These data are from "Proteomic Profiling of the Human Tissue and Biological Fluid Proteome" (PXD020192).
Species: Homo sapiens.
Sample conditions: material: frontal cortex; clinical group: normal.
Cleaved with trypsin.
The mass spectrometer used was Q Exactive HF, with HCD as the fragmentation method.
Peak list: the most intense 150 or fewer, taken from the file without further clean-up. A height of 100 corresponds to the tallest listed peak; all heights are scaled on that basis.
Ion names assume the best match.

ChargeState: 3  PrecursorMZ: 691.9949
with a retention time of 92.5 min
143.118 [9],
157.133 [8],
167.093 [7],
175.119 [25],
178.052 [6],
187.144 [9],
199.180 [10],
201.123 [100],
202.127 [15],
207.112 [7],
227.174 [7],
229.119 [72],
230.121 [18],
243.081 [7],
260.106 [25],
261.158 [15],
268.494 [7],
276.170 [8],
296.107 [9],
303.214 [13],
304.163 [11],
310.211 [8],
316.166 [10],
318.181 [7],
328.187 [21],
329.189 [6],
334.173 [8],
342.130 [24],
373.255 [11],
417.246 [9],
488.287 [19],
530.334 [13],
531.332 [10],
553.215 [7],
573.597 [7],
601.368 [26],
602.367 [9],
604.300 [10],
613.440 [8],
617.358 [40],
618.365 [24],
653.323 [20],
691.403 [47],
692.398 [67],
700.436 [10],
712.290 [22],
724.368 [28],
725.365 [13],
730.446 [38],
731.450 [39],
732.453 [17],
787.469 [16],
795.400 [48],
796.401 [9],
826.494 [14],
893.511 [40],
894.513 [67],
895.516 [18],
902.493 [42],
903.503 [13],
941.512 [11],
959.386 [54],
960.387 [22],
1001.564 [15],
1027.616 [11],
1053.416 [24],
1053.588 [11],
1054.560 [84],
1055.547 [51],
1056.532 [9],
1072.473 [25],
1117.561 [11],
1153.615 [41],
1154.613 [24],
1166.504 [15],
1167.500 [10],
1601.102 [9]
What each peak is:
m/z 175.119: y(1)
m/z 276.170: y(2)
m/z 653.323: y(5)
m/z 724.368: y(6)
m/z 795.400: y(7)
m/z 712.290: b(6)
m/z 1053.416: b(9)
m/z 1166.504: b(10)
m/z 167.093: a(1)
m/z 725.365: y(6) M+1
m/z 796.401: y(7) M+1
m/z 1167.500: b(10) M+1
Best hit: [Carbamidomethyl]-HIDDSSPEDLIAAFTETR
Match confidence: 25%
Could also be: H[Carbamidomethyl]IDDSSPEDLIAAFTETR (confidence 10%)
The site of the modification is ambiguous.